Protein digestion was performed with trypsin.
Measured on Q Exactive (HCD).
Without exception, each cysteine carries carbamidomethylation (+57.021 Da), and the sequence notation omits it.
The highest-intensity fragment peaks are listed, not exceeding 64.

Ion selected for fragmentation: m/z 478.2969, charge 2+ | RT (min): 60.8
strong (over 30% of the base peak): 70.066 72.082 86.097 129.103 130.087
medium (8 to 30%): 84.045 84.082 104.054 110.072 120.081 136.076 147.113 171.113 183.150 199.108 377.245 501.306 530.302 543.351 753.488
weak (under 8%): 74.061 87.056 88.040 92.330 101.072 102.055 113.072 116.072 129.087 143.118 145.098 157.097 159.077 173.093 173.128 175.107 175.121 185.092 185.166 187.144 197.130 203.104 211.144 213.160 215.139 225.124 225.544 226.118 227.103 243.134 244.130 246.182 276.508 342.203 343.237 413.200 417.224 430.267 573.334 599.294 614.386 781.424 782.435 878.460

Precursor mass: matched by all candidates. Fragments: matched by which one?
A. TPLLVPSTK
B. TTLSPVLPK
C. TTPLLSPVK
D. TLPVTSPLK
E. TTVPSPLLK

Answer: C, TTPLLSPVK. Matched b and y fragment ions: 2 for A, 4 for B, 8 for C, 2 for D and 4 for E.

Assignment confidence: firm, 99%
Ions assigned: {"y1": 147.113, "y2": 246.182, "y3": 343.237, "y4": 430.267, "y5": 543.351, "y7": 753.488, "y7^2+": 377.245, "b2": 203.104, "y1-H2O": 129.103, "y1-NH3": 130.087, "b2-H2O": 185.092, "a1": 74.061, "a2": 175.107, "internal TP-CO": 171.113, "internal PL-CO": 183.150, "internal PV": 197.130, "internal TP": 199.108, "internal PL": 211.144, "P immonium": 70.066, "V immonium": 72.082, "K-NH3 immonium": 84.082, "L/I immonium": 86.097}